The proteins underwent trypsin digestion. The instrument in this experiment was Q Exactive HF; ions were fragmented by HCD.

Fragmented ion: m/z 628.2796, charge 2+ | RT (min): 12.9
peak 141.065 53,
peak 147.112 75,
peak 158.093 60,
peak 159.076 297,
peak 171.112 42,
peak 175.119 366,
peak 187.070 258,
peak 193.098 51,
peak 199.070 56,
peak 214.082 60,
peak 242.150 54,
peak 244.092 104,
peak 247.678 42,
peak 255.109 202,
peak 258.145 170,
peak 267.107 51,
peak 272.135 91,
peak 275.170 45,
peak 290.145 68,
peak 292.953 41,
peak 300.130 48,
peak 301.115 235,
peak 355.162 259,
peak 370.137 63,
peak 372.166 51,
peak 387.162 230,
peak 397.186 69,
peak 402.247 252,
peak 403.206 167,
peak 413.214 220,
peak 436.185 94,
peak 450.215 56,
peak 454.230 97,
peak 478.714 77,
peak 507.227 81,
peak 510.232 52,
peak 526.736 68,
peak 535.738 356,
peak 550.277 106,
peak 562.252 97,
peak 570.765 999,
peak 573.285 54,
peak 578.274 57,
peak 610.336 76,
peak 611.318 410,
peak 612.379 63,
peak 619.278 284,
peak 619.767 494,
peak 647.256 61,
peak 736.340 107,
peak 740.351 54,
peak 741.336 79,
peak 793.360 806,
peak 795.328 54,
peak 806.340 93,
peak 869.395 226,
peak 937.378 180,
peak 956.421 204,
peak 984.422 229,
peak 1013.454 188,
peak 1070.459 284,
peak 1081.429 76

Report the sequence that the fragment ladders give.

The precursor appears at m/z 628.2796 with charge 2+; its neutral mass is 1254.545 Da.

y ions, from the C-terminus, starting at water plus a proton (19.018):
y1 175.119: +156.101 = R
y 450.215: +275.096 = a gap that may be M(+15.99) + Q (this step gives no order)
y 578.274: +128.059 = Q
y 741.336: +163.062 = Y
y 869.395: +128.059 = Q
y 984.422: +115.027 = D
Interval from the last y ion to the full peptide (MH+): 271.13 = a gap that may be D + R (this step gives no order)

From a start of one proton (1.007), the b ions read from the N-terminal end:
b2 272.135: +271.128 = a gap that may be D + R (this step gives no order)
b3 387.162: +115.027 = D
b 806.340: +419.178 = a stretch that the mass alone does not identify
b 937.378: +131.038 = M
b 1081.429: +144.051 = a gap that may be G + S (this step gives no order)
Subtract the last b ion from the whole peptide (MH+, less water): 156.11 = R

Putting the steps together: (271.128 Da)DQYQM(144.051 Da)R. This is not a full sequence.

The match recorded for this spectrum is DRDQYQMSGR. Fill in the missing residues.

271.128 Da is DR, whose residues add up to 271.128.
144.051 Da is SG, whose residues add up to 144.053.
Whole peptide: calculated 1254.541 Da, measured 1254.545.

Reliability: 99%
Ion assignments:
y1-NH3 158.093
y1 175.119
b2-NH3 255.109
b2 272.135
b3-NH3 370.137
b3 387.162
y4 450.215
y9-NH3²⁺ 562.252
y9²⁺ 570.765
y5 578.274
p-H2O²⁺ 619.278
p-NH3²⁺ 619.767
y6 741.336
b6 806.340
y7 869.395
b7 937.378
y8 984.422
b9 1081.429